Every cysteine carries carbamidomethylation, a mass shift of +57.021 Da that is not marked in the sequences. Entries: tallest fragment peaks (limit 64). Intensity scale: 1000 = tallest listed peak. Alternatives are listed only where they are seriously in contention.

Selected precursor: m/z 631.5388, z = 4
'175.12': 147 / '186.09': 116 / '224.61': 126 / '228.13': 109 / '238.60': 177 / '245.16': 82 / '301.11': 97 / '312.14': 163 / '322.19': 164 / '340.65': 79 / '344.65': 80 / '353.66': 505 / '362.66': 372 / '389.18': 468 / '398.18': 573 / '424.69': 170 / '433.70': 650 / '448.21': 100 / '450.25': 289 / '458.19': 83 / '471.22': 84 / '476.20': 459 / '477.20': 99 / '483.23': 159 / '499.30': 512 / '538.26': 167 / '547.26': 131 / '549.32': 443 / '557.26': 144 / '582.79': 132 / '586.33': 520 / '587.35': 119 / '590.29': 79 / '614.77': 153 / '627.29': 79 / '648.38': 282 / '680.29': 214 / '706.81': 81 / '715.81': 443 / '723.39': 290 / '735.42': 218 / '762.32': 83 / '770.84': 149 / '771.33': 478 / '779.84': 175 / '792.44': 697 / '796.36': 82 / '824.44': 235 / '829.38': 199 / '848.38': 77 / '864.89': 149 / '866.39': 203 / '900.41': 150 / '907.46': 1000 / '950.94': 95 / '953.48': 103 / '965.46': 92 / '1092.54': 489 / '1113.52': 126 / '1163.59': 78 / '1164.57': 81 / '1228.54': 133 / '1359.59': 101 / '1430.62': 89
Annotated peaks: 175.12 = y1, 228.13 = internal VQ, 238.60 = b5++, 312.14 = b6++, 353.66 = b7-H2O++, 362.66 = b7++, 389.18 = b8-H2O++, 398.18 = b8++, 424.69 = b9-H2O++, 433.70 = b9++, 448.21 = a5, 458.19 = b5-H2O, 476.20 = b5, 483.23 = b10++, 499.30 = y4, 538.26 = b11-H2O++, 547.26 = b11++, 557.26 = y9++, 582.79 = b12++, 586.33 = y5, 614.77 = y10++, 627.29 = parent-NH3++++, 680.29 = y11++, 706.81 = y12-H2O++, 715.81 = y12++, 723.39 = y6, 770.84 = y13-H2O++, 771.33 = y13-NH3++, 779.84 = y13++, 824.44 = y7, 829.38 = y14++, 848.38 = b9-H2O, 864.89 = y15++, 866.39 = b9, 900.41 = y16++, 950.94 = y17++, 953.48 = y8, 965.46 = b10, 1113.52 = y9, 1228.54 = y10, 1359.59 = y11, 1430.62 = y12
Best match: HSGGHFTAAVQAMDCETHSPQVR
Confidence in the match: secure
Molecular formula: C104H159N35O35S2
Theoretical neutral mass: 2522.1179 Da
Error: +3.2 ppm
Share of listed intensity explained: 66%
Bonds covered: 16 of 22
Protein: Dual specificity tyrosine-phosphorylation-regulated kinase 1A (DYRK1A, Q13627)
Observed mass: 2522.126 Da
Stretches of unproven order: H1-H5, P20-V22

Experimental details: The sample analysed here came from Homo sapiens. Digestion enzyme: trypsin. Fragmentation mode: HCD.